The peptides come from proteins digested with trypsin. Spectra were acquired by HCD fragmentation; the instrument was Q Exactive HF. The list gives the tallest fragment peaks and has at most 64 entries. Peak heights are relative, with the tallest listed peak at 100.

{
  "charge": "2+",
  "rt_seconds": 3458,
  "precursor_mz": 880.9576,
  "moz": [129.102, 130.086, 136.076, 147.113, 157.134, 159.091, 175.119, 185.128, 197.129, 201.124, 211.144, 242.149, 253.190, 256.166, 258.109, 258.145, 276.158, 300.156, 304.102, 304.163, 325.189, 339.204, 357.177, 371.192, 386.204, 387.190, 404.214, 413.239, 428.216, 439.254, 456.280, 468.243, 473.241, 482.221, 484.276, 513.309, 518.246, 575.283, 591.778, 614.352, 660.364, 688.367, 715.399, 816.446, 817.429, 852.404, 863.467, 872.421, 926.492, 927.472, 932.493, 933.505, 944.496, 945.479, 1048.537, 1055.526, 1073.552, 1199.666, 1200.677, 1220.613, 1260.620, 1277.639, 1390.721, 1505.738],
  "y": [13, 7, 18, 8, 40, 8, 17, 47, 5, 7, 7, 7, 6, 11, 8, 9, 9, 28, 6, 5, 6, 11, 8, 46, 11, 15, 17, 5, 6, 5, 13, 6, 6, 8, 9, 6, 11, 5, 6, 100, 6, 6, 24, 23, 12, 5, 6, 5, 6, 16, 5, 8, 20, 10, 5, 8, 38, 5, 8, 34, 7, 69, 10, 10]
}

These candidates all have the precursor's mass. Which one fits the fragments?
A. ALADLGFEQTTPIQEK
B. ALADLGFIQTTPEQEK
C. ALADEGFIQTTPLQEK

Best fit: A
Compare the matched b and y ions: 17 for A, 13 for B and 13 for C.

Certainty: secure, 99%
Ions assigned: y5 at 614.352, y11 at 1277.639, b2 at 185.128, b4 at 371.192, a2 at 157.134, y9 at 1073.552, y10 at 1220.613, internal LAD at 300.156, y6 at 715.399, y7 at 816.446, y8 at 944.496, y3 at 404.214, y3-NH3 at 387.190, a5 at 456.280, y1-H2O at 129.102, internal PIQ at 339.204, b3 at 256.166, y3-H2O at 386.204, y13 at 1505.738, y12 at 1390.721, y2 at 276.158, b5 at 484.276, y2-H2O at 258.145, internal EQ at 258.109, y1 at 147.113, internal ADLG at 357.177, internal IQ at 242.149, internal PI at 211.144, y1-NH3 at 130.086, y11-NH3 at 1260.620, b7 at 688.367, internal QTTP at 428.216, internal PIQE at 468.243, y8-H2O at 926.492, internal LADL at 413.239